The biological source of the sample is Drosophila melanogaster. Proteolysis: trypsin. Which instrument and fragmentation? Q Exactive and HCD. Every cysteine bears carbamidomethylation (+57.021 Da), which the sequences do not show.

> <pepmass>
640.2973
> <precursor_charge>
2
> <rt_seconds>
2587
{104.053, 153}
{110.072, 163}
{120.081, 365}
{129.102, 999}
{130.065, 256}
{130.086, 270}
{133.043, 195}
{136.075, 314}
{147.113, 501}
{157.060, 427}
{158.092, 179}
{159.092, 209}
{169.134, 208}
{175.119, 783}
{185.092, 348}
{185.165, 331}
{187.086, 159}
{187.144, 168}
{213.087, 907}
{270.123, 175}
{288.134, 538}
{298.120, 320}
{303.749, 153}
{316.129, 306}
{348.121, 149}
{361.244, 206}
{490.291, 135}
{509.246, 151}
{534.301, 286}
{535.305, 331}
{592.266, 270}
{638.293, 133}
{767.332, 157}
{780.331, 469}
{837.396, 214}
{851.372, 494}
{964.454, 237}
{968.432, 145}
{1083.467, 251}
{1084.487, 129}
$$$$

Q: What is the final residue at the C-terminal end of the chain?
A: K, that is, lysine.

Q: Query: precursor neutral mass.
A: That works out to 1278.580 Da: (m/z − 1.00728) × 2.

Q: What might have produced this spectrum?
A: VPDMTMDETLK (prob. 99%)

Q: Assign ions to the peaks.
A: y1 = 147.11, y3 = 361.24, y4 = 490.29, y7 = 837.40, y8 = 968.43, y9 = 1083.47, y1-H2O = 129.10, y1-NH3 = 130.09, a2 = 169.13, Imm-M = 104.05

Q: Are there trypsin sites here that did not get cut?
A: It has none.